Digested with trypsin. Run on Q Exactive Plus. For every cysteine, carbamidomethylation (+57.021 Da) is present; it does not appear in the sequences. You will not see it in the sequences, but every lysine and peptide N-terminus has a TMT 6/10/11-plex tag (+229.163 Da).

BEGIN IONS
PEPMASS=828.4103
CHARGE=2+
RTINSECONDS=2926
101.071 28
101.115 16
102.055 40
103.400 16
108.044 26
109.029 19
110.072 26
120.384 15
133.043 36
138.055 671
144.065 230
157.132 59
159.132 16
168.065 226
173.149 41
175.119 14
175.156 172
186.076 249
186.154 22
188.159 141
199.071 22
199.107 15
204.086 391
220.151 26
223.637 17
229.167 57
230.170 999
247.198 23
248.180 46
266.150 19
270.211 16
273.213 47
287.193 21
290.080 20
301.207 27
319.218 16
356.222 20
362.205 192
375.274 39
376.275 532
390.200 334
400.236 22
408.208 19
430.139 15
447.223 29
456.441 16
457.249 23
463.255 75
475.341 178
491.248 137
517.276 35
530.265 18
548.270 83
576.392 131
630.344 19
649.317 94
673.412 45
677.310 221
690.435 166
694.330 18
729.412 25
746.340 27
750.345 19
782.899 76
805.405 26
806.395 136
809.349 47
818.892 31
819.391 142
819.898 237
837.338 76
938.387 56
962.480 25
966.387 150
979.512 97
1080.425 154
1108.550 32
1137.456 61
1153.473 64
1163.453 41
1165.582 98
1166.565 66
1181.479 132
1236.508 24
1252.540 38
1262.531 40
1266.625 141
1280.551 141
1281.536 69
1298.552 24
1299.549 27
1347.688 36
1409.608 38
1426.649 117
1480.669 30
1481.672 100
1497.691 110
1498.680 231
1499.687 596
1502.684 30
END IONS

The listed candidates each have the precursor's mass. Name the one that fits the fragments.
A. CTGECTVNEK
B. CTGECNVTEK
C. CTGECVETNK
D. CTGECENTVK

D, which is CTGECENTVK.

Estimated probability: 0.99
Peak identities: 102.055 (E immonium) | 133.043 (C(cam) immonium) | 230.170 (intact tag) | 362.205 (a1) | 376.275 (y1) | 390.200 (b1) | 463.255 (a2) | 475.341 (y2) | 491.248 (b2) | 530.265 (b3-H2O) | 548.270 (b3) | 576.392 (y3) | 649.317 (a4) | 673.412 (y4-NH3) | 677.310 (b4) | 690.435 (y4) | 809.349 (a5) | 819.391 (precursor-H2O²⁺) | 819.898 (precursor-NH3²⁺) | 837.338 (b5) | 938.387 (a6) | 962.480 (y6-NH3) | 966.387 (b6) | 979.512 (y6) | 1080.425 (b7) | 1108.550 (y7) | 1163.453 (b8-H2O) | 1165.582 (y8) | 1181.479 (b8) | 1262.531 (b9-H2O) | 1266.625 (y9) | 1280.551 (b9)